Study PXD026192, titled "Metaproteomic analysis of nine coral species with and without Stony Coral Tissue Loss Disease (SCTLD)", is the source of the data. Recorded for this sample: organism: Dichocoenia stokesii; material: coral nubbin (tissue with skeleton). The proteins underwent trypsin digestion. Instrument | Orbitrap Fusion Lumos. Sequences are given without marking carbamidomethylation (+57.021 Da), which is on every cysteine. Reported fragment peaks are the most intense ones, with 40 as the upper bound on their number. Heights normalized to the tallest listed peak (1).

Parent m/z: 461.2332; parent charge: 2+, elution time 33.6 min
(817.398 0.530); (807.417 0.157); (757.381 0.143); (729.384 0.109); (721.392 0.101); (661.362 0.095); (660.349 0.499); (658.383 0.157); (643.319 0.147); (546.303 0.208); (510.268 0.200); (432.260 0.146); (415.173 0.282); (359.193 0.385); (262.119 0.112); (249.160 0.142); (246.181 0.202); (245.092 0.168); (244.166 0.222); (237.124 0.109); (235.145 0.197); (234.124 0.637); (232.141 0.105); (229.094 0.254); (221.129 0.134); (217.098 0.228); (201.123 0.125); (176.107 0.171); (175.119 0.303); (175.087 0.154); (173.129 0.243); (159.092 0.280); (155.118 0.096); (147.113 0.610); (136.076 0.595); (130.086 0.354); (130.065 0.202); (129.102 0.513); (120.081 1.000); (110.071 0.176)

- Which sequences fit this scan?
  NFNNWVK (prob. 0.99)

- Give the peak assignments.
  imm F at 120.081; a2 at 234.124; y1 at 147.113; y1-H2O at 129.102; y5 at 660.349; y1-NH3 at 130.086; NNW internal at 415.173; imm W at 159.092; NN internal at 229.094; y4 at 546.303; y2 at 246.181; b2-NH3 at 245.092; y6 at 807.417; y5-NH3 at 643.319; y3 at 432.260; b2 at 262.119

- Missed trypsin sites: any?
  None present.